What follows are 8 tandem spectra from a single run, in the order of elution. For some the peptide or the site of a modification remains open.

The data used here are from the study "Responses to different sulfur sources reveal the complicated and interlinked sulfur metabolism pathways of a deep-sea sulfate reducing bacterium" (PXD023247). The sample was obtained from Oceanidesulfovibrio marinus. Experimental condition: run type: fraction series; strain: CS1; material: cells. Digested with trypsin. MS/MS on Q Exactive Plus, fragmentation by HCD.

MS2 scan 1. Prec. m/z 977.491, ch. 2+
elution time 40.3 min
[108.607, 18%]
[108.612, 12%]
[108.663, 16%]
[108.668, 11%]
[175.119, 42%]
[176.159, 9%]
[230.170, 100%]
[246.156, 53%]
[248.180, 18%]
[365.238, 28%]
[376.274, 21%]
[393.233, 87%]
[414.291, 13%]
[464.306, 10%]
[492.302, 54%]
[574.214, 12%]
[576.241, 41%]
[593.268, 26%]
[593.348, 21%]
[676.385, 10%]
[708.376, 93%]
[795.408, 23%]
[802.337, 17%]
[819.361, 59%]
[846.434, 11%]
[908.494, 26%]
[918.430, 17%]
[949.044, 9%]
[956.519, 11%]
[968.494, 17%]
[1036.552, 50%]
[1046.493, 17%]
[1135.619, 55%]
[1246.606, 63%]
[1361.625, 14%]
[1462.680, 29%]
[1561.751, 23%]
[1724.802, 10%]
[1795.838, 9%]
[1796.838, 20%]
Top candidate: (+229.16)-YVTDSIQVPEW(+31.99)EAR
Confidence in the match: 90%
Modified residues: a TMT 6/10/11-plex tag on the N-terminus and dioxidation on W11; Share of listed intensity explained: 83%; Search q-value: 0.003; Protein: Periplasmic chaperone PpiD (DQK91_00200, A0A6P1ZM27); Organism: Oceanidesulfovibrio marinus; Measured neutral mass: 1952.967 Da; Order not shown by the fragments: P9-E10, W11-E12
What each peak is:
[108.607, 18%] <none>
[108.612, 12%] <none>
[108.663, 16%] <none>
[108.668, 11%] <none>
[175.119, 42%] <y1>
[176.159, 9%] <none>
[230.170, 100%] <cleaved tag>
[246.156, 53%] <y2>
[248.180, 18%] <none>
[365.238, 28%] <a1>
[376.274, 21%] <none>
[393.233, 87%] <b1>
[414.291, 13%] <none>
[464.306, 10%] <a2>
[492.302, 54%] <b2>
[574.214, 12%] <int PEW(+31.99)E>
[576.241, 41%] <y4-NH3>
[593.268, 26%] <y4>
[593.348, 21%] <b3>
[676.385, 10%] <none>
[708.376, 93%] <b4>
[795.408, 23%] <b5>
[802.337, 17%] <y6-NH3>
[819.361, 59%] <y6>
[846.434, 11%] <none>
[908.494, 26%] <b6>
[918.430, 17%] <y7>
[949.044, 9%] <none>
[956.519, 11%] <none>
[968.494, 17%] <precursor-H2O 2+>
[1036.552, 50%] <b7>
[1046.493, 17%] <y8>
[1135.619, 55%] <b8>
[1246.606, 63%] <y10>
[1361.625, 14%] <y11>
[1462.680, 29%] <y12>
[1561.751, 23%] <y13>
[1724.802, 10%] <none>
[1795.838, 9%] <none>
[1796.838, 20%] <none>

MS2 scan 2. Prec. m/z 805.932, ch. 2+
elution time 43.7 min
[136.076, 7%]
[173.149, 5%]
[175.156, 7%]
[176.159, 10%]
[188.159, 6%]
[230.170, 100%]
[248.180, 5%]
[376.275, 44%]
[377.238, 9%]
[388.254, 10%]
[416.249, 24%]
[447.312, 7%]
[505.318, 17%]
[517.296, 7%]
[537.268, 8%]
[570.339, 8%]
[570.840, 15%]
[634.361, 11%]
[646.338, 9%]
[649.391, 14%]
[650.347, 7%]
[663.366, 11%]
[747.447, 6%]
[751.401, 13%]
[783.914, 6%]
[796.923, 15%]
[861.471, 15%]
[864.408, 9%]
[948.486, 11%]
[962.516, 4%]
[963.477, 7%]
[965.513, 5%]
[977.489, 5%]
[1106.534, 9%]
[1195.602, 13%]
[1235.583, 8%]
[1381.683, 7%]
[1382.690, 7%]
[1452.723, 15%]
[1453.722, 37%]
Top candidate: (+229.16)-WTEW(+31.99)IEEK(+229.16)
Confidence in the match: 90%
Modified residues: a TMT 6/10/11-plex tag on the N-terminus, dioxidation on W4 and a TMT 6/10/11-plex tag on K8; Share of listed intensity explained: 57%; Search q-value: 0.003; Protein: Peroxiredoxin (DQK91_00535, A0A6P1ZPG7); Organism: Oceanidesulfovibrio marinus; Measured neutral mass: 1609.849 Da; Order not shown by the fragments: none
What each peak is:
[136.076, 7%] <none>
[173.149, 5%] <none>
[175.156, 7%] <none>
[176.159, 10%] <none>
[188.159, 6%] <none>
[230.170, 100%] <cleaved tag>
[248.180, 5%] <none>
[376.275, 44%] <y1>
[377.238, 9%] <none>
[388.254, 10%] <a1>
[416.249, 24%] <b1>
[447.312, 7%] <none>
[505.318, 17%] <y2>
[517.296, 7%] <b2>
[537.268, 8%] <none>
[570.339, 8%] <none>
[570.840, 15%] <none>
[634.361, 11%] <y3>
[646.338, 9%] <b3>
[649.391, 14%] <none>
[650.347, 7%] <none>
[663.366, 11%] <none>
[747.447, 6%] <y4>
[751.401, 13%] <none>
[783.914, 6%] <none>
[796.923, 15%] <precursor-H2O 2+>
[861.471, 15%] <none>
[864.408, 9%] <b4>
[948.486, 11%] <y5-NH3>
[962.516, 4%] <none>
[963.477, 7%] <none>
[965.513, 5%] <y5>
[977.489, 5%] <b5>
[1106.534, 9%] <b6>
[1195.602, 13%] <y7>
[1235.583, 8%] <b7>
[1381.683, 7%] <none>
[1382.690, 7%] <none>
[1452.723, 15%] <none>
[1453.722, 37%] <none>

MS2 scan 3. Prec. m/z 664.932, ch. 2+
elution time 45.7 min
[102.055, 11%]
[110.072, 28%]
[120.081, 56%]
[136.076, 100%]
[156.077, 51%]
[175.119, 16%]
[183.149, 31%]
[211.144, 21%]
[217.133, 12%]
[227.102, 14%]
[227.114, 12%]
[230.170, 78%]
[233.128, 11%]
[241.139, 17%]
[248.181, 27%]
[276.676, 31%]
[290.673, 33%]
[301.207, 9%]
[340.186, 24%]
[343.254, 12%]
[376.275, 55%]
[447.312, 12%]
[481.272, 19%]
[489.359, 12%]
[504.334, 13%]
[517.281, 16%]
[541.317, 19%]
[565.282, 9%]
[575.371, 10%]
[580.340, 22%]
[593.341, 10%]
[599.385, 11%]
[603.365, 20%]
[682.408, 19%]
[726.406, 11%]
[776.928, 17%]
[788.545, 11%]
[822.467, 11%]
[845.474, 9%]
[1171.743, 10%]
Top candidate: (+229.16)-PVDLSVLK(+229.16)
Confidence in the match: 45%
Measured neutral mass: 1327.849 Da
What each peak is:
[102.055, 11%] <none>
[110.072, 28%] <none>
[120.081, 56%] <none>
[136.076, 100%] <none>
[156.077, 51%] <none>
[175.119, 16%] <none>
[183.149, 31%] <none>
[211.144, 21%] <none>
[217.133, 12%] <none>
[227.102, 14%] <none>
[227.114, 12%] <none>
[230.170, 78%] <cleaved tag>
[233.128, 11%] <none>
[241.139, 17%] <none>
[248.181, 27%] <none>
[276.676, 31%] <none>
[290.673, 33%] <none>
[301.207, 9%] <none>
[340.186, 24%] <none>
[343.254, 12%] <none>
[376.275, 55%] <y1>
[447.312, 12%] <none>
[481.272, 19%] <none>
[489.359, 12%] <y2>
[504.334, 13%] <none>
[517.281, 16%] <none>
[541.317, 19%] <b3>
[565.282, 9%] <none>
[575.371, 10%] <none>
[580.340, 22%] <none>
[593.341, 10%] <none>
[599.385, 11%] <none>
[603.365, 20%] <none>
[682.408, 19%] <none>
[726.406, 11%] <none>
[776.928, 17%] <none>
[788.545, 11%] <y5>
[822.467, 11%] <none>
[845.474, 9%] <none>
[1171.743, 10%] <none>

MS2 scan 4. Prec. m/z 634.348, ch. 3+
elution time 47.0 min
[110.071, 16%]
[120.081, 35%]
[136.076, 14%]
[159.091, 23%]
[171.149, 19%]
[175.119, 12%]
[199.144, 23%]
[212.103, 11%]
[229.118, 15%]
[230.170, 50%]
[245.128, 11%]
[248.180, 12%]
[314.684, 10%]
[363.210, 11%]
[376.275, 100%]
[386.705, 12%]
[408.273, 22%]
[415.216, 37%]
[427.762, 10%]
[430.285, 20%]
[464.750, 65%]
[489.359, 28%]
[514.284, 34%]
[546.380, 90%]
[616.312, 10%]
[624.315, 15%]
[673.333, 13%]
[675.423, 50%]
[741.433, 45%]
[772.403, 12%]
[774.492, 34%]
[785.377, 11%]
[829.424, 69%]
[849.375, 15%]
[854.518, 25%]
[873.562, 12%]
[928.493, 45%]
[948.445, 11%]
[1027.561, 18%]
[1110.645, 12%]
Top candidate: (+229.16)-TVPVDLVVSDVEM(+15.99)PR
Confidence in the match: 85%
Modified residues: a TMT 6/10/11-plex tag on the N-terminus and oxidation on M13; Share of listed intensity explained: 17%; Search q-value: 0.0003; Measured neutral mass: 1900.022 Da; Peptide ends: one end was not made by the enzyme; Order not shown by the fragments: T1-V2, P3-D5, S9-P14
What each peak is:
[110.071, 16%] <none>
[120.081, 35%] <none>
[136.076, 14%] <none>
[159.091, 23%] <none>
[171.149, 19%] <none>
[175.119, 12%] <y1>
[199.144, 23%] <none>
[212.103, 11%] <none>
[229.118, 15%] <none>
[230.170, 50%] <cleaved tag>
[245.128, 11%] <none>
[248.180, 12%] <none>
[314.684, 10%] <none>
[363.210, 11%] <none>
[376.275, 100%] <none>
[386.705, 12%] <none>
[408.273, 22%] <none>
[415.216, 37%] <none>
[427.762, 10%] <none>
[430.285, 20%] <b2>
[464.750, 65%] <none>
[489.359, 28%] <none>
[514.284, 34%] <none>
[546.380, 90%] <none>
[616.312, 10%] <none>
[624.315, 15%] <none>
[673.333, 13%] <none>
[675.423, 50%] <none>
[741.433, 45%] <b5>
[772.403, 12%] <none>
[774.492, 34%] <none>
[785.377, 11%] <y7-CH4SO>
[829.424, 69%] <none>
[849.375, 15%] <y7>
[854.518, 25%] <b6>
[873.562, 12%] <none>
[928.493, 45%] <none>
[948.445, 11%] <y8>
[1027.561, 18%] <none>
[1110.645, 12%] <none>

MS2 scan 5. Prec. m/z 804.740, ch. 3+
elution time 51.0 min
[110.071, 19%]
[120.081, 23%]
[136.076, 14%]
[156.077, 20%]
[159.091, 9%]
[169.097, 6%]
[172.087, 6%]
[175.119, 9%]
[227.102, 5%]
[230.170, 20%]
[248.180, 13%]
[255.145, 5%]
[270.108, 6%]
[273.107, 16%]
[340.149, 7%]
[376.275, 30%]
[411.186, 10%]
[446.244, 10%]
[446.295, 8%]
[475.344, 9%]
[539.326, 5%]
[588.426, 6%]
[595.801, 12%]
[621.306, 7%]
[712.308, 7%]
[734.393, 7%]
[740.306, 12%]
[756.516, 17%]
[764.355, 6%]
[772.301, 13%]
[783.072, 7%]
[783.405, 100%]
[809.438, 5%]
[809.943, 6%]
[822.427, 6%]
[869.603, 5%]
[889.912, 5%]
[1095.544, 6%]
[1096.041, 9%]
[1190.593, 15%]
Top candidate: (+229.16)-TDM(+15.99)SDYFTEADIPALVK(+229.16) + a sodium ion in place of a proton (+21.982 Da) (site open)
Confidence in the match: 90%
Protein: Alcohol dehydrogenase (DQK91_04400, A0A6P1ZLB7); Organism: Oceanidesulfovibrio marinus; Measured neutral mass: 2411.198 Da
What each peak is:
[110.071, 19%] <none>
[120.081, 23%] <imm F>
[136.076, 14%] <imm Y>
[156.077, 20%] <none>
[159.091, 9%] <none>
[169.097, 6%] <none>
[172.087, 6%] <none>
[175.119, 9%] <none>
[227.102, 5%] <none>
[230.170, 20%] <cleaved tag>
[248.180, 13%] <none>
[255.145, 5%] <none>
[270.108, 6%] <none>
[273.107, 16%] <none>
[340.149, 7%] <none>
[376.275, 30%] <y1>
[411.186, 10%] <none>
[446.244, 10%] <b2>
[446.295, 8%] <none>
[475.344, 9%] <y2>
[539.326, 5%] <y8 2+>
[588.426, 6%] <y3>
[595.801, 12%] <none>
[621.306, 7%] <none>
[712.308, 7%] <none>
[734.393, 7%] <none>
[740.306, 12%] <none>
[756.516, 17%] <y5>
[764.355, 6%] <none>
[772.301, 13%] <none>
[783.072, 7%] <none>
[783.405, 100%] <precursor-CH4SO 3+>
[809.438, 5%] <y12 2+>
[809.943, 6%] <y12 2+ 13C>
[822.427, 6%] <none>
[869.603, 5%] <y6>
[889.912, 5%] <none>
[1095.544, 6%] <none>
[1096.041, 9%] <none>
[1190.593, 15%] <none>

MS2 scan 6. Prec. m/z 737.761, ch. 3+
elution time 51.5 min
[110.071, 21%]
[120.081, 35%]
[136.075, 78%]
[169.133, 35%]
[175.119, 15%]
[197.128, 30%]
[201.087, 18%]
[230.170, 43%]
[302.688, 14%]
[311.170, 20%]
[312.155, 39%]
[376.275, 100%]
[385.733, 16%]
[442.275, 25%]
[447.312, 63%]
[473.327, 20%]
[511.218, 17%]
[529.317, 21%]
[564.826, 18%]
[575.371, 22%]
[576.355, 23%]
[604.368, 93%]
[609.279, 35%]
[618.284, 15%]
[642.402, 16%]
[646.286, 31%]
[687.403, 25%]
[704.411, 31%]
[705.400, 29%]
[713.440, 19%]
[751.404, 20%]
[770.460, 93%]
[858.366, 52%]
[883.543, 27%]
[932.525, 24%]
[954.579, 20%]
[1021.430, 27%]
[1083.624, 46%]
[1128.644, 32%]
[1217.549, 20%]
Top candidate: (+229.16)-AIDIAGIAEPVN(+0.98)LEQAK(+229.16)
Confidence in the match: 75%
Other possibilities: (+229.16)-AIDIAGIAEPVNLEQ(+0.98)AK(+229.16) (prob. 25%)
Protein: MmgE/PrpD family protein (DQK91_02570, A0A6P1ZNL8); Organism: Oceanidesulfovibrio marinus; Measured neutral mass: 2210.261 Da
What each peak is for the first candidate:
[110.071, 21%] <none>
[120.081, 35%] <none>
[136.075, 78%] <none>
[169.133, 35%] <int PV-CO>
[175.119, 15%] <none>
[197.128, 30%] <int PV>
[201.087, 18%] <int AE>
[230.170, 43%] <cleaved tag>
[302.688, 14%] <none>
[311.170, 20%] <none>
[312.155, 39%] <int PVN(+0.98)>
[376.275, 100%] <y1>
[385.733, 16%] <none>
[442.275, 25%] <none>
[447.312, 63%] <y2>
[473.327, 20%] <none>
[511.218, 17%] <none>
[529.317, 21%] <b3>
[564.826, 18%] <y8 2+>
[575.371, 22%] <y3>
[576.355, 23%] <none>
[604.368, 93%] <none>
[609.279, 35%] <none>
[618.284, 15%] <none>
[642.402, 16%] <b4>
[646.286, 31%] <none>
[687.403, 25%] <none>
[704.411, 31%] <y4>
[705.400, 29%] <none>
[713.440, 19%] <b5>
[751.404, 20%] <none>
[770.460, 93%] <b6>
[858.366, 52%] <none>
[883.543, 27%] <b7>
[932.525, 24%] <y6>
[954.579, 20%] <b8>
[1021.430, 27%] <none>
[1083.624, 46%] <b9>
[1128.644, 32%] <y8>
[1217.549, 20%] <none>

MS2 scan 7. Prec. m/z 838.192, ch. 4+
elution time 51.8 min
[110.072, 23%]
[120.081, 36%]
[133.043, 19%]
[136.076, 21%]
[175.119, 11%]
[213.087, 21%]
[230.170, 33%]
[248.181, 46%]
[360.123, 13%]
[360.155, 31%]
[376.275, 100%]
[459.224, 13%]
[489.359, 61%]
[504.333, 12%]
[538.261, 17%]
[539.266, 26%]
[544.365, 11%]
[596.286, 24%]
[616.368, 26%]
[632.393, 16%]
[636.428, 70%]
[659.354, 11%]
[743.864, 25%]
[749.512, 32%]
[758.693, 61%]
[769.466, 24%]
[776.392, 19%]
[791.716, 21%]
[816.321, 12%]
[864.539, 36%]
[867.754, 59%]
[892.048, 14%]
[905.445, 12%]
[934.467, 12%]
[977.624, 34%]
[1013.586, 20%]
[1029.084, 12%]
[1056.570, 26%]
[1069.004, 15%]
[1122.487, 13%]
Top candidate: (+229.16)-C(+57.02)LLC(+57.02)GTC(+57.02)QANC(+57.02)PSGVHVLDIFLK(+229.16)AR picked at isotope +2
Confidence in the match: 60%
Measured neutral mass: 3348.739 Da (M+2 peak)
What each peak is:
[110.072, 23%] <imm H>
[120.081, 36%] <imm F>
[133.043, 19%] <imm C(cam)>
[136.076, 21%] <none>
[175.119, 11%] <y1>
[213.087, 21%] <none>
[230.170, 33%] <cleaved tag>
[248.181, 46%] <none>
[360.123, 13%] <none>
[360.155, 31%] <none>
[376.275, 100%] <none>
[459.224, 13%] <none>
[489.359, 61%] <none>
[504.333, 12%] <none>
[538.261, 17%] <none>
[539.266, 26%] <none>
[544.365, 11%] <none>
[596.286, 24%] <none>
[616.368, 26%] <b3>
[632.393, 16%] <none>
[636.428, 70%] <none>
[659.354, 11%] <none>
[743.864, 25%] <none>
[749.512, 32%] <none>
[758.693, 61%] <none>
[769.466, 24%] <none>
[776.392, 19%] <b4>
[791.716, 21%] <none>
[816.321, 12%] <none>
[864.539, 36%] <none>
[867.754, 59%] <none>
[892.048, 14%] <none>
[905.445, 12%] <none>
[934.467, 12%] <b6>
[977.624, 34%] <none>
[1013.586, 20%] <none>
[1029.084, 12%] <none>
[1056.570, 26%] <none>
[1069.004, 15%] <none>
[1122.487, 13%] <none>

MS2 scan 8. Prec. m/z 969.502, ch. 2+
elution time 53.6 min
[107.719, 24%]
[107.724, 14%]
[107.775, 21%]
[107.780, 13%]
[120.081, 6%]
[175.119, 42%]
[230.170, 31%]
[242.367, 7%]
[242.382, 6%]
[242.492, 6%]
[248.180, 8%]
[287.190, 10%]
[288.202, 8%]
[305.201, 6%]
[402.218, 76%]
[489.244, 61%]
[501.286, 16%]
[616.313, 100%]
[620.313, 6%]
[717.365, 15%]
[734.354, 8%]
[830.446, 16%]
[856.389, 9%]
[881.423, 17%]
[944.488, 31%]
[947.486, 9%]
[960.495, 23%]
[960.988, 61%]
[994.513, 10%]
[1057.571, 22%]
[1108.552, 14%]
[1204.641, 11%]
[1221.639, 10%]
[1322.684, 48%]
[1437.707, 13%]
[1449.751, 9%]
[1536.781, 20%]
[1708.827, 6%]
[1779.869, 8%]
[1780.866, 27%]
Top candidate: (+229.16)-GDVDTLNIFNNW(+31.99)IR
Confidence in the match: 90%
Modified residues: a TMT 6/10/11-plex tag on the N-terminus and dioxidation on W12; Share of listed intensity explained: 80%; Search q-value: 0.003; Protein: Amino acid ABC transporter substrate-binding protein (DQK91_17565, A0A6P1ZCS0); Organism: Oceanidesulfovibrio marinus; Measured neutral mass: 1936.989 Da; Order not shown by the fragments: N11-W12
What each peak is:
[107.719, 24%] <none>
[107.724, 14%] <none>
[107.775, 21%] <none>
[107.780, 13%] <none>
[120.081, 6%] <imm F>
[175.119, 42%] <y1>
[230.170, 31%] <cleaved tag>
[242.367, 7%] <none>
[242.382, 6%] <none>
[242.492, 6%] <none>
[248.180, 8%] <none>
[287.190, 10%] <b1>
[288.202, 8%] <y2>
[305.201, 6%] <none>
[402.218, 76%] <b2>
[489.244, 61%] <y3-NH3>
[501.286, 16%] <b3>
[616.313, 100%] <b4>
[620.313, 6%] <y4>
[717.365, 15%] <b5>
[734.354, 8%] <y5>
[830.446, 16%] <b6>
[856.389, 9%] <none>
[881.423, 17%] <y6>
[944.488, 31%] <b7>
[947.486, 9%] <none>
[960.495, 23%] <precursor-H2O 2+>
[960.988, 61%] <precursor-NH3 2+>
[994.513, 10%] <y7>
[1057.571, 22%] <b8>
[1108.552, 14%] <y8>
[1204.641, 11%] <b9>
[1221.639, 10%] <y9>
[1322.684, 48%] <y10>
[1437.707, 13%] <y11>
[1449.751, 9%] <none>
[1536.781, 20%] <y12>
[1708.827, 6%] <none>
[1779.869, 8%] <none>
[1780.866, 27%] <none>